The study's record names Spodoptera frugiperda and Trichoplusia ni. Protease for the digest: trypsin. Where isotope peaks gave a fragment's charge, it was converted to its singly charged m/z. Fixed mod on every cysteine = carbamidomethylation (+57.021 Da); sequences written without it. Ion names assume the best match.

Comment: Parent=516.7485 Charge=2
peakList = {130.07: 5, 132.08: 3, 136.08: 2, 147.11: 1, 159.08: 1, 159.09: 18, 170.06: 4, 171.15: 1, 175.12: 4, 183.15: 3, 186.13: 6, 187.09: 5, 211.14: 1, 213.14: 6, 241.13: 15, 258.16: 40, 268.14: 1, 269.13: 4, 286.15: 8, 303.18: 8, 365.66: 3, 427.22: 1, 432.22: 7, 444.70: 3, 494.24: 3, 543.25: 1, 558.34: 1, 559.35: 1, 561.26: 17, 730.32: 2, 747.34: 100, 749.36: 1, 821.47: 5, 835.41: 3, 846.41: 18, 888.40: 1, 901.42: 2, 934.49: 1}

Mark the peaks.
159.09 -> Imm-W | 175.12 -> y1 | 258.16 -> a2 | 268.14 -> b2-H2O | 286.15 -> b2 | 303.18 -> y2 | 365.66 -> y5-NH3 2+ | 432.22 -> y3 | 543.25 -> y4-H2O | 561.26 -> y4 | 730.32 -> b5 | 747.34 -> y5 | 846.41 -> y6

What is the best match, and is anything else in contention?
#1 WVWEEQR | 0.99

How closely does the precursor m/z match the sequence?
The error is 0.0 ppm relative to the theoretical m/z of 516.7485.